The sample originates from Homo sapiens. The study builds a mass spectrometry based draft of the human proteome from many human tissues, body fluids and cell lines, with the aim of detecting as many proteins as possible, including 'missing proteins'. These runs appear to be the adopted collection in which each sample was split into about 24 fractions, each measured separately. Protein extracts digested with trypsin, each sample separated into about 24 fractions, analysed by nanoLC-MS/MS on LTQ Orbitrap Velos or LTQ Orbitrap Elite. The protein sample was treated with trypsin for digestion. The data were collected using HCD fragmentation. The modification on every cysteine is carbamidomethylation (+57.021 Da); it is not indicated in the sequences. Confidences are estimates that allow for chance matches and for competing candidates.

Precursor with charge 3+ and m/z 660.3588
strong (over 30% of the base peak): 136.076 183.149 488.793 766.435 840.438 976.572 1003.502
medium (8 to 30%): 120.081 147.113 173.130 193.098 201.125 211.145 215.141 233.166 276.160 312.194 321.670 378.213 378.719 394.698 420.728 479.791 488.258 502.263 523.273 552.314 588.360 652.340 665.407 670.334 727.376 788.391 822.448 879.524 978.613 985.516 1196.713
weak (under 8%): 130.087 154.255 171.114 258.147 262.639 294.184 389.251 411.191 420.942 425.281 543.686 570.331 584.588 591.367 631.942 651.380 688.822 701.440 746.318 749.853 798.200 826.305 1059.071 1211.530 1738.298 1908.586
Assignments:
immonium F	120.081
y1-NH3	130.087
immonium Y	136.076
y1	147.113
b1	171.114
PI-CO internal	183.149
PI internal	211.145
IT internal	215.141
y2-H2O	258.147
y2	276.160
PIT-H2O internal	294.184
PIT internal	312.194
b7++	420.728
PITL internal	425.281
y8-H2O++	479.791
y8++	488.793
b8++	502.263
b4	523.273
y4	552.314
y9++	570.331
b5	670.334
y6	766.435
b7	840.438
y7	879.524
y8	976.572
b8	1003.502
Rank 1: (+42.01)-KHSQFIGYPITLYLEK
Probability: 50%
Other contenders: (+42.01)-KHSQFLGYPITLYLEK (50%)
I/L variants: identical fragment masses.
Observed mass: 1978.055 Da